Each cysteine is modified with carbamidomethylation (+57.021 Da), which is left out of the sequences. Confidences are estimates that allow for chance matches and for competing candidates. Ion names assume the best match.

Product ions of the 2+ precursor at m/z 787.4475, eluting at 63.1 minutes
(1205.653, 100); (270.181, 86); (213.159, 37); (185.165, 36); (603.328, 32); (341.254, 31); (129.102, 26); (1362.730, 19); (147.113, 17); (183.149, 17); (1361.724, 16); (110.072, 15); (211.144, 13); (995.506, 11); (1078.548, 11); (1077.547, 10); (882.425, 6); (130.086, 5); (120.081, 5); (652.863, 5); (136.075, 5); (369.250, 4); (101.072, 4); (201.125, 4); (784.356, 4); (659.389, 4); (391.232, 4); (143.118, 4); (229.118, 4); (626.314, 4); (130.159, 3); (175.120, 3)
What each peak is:
101.072	Imm-Q
129.102	y(1)-H2O
130.086	y(1)-NH3
147.113	y(1)
183.149	internal-PI-CO
185.165	a(2)
211.144	internal-PI
213.159	b(2)
270.181	b(3)
341.254	a(4)
369.250	b(4)
603.328	y(11)²⁺
652.863	y(12)²⁺
882.425	y(8)
995.506	y(9)
1205.653	y(11)
1361.724	y(13)
1362.730	y(13) iso1
First choice: VLGVPIIVQASQAEK with a sodium ion in place of a proton (+21.982 Da) (unlocalised)
Match probability: 0.40

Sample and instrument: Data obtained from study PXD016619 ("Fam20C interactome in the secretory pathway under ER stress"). The sample comes from Homo sapiens. The study asks how the secretory pathway kinase Fam20C acts during ER stress. HepG2 cells expressing FLAG-tagged Fam20C were treated with DMSO or thapsigargin, and Fam20C-interacting proteins were immunoprecipitated and identified by LC-MS/MS. PDI immunoprecipitates were also analysed to map phosphorylation sites. Anti-FLAG immunoprecipitation from HepG2 lysates, SDS-PAGE, in-gel trypsin digestion; nano-LC on C18 column, Q Exactive, data-dependent top-20 HCD, positive mode. Experimental condition: strain: HepG2; material: cells; genotype: FLAG-tagged Fam20C overexpression; extract: anti-FLAG immunoprecipitation, in-gel digest. Digestion of the proteins employed trypsin. Tandem mass spectra were obtained on Q Exactive by means of HCD fragmentation.